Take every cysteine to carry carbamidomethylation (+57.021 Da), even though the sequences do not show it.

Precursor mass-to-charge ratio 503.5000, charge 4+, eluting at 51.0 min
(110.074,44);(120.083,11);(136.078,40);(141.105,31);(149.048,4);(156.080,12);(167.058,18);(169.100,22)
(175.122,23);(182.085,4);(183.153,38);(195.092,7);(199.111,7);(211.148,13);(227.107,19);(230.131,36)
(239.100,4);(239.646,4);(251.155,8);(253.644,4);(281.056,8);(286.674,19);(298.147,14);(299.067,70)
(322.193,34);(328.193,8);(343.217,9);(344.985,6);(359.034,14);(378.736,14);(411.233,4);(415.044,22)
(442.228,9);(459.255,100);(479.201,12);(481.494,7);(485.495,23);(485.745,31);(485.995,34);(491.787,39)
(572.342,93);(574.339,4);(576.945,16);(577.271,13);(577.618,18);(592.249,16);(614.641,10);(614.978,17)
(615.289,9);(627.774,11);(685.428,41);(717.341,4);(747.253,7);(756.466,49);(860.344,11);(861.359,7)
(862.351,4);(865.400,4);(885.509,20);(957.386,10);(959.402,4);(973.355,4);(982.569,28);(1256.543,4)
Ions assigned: 175.122 y1, 322.193 y2, 459.255 y3, 230.131 y3++, 572.342 y4, 286.674 y4++, 685.428 y5, 343.217 y5++, 756.466 y6, 378.736 y6++, 885.509 y7, 982.569 y8, 491.787 y8++, 328.193 y8+++, 442.228 y3-NH3, 183.153 int. PL-CO, 195.092 int. GH, 199.111 int. PE-CO, 211.148 int. PL, 227.107 int. PE, 251.155 int. LH, 298.147 int. PEA, 411.233 int. PEAL, 110.074 imm(H), 120.083 imm(F), 136.078 imm(Y)
Candidate peptides:
1. [Acetyl]-APLTGHSCYPEALLHFR	very high, 99%
Calculated monoisotopic mass: 2009.9782 Da
Bonds covered: 8 of 16
Source protein: Legumain (LGMN, Q99538)
Protein positions: 371-387

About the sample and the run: The sample was obtained from Homo sapiens. Proteolytic enzyme: trypsin. The technique used to fragment the peptides was HCD.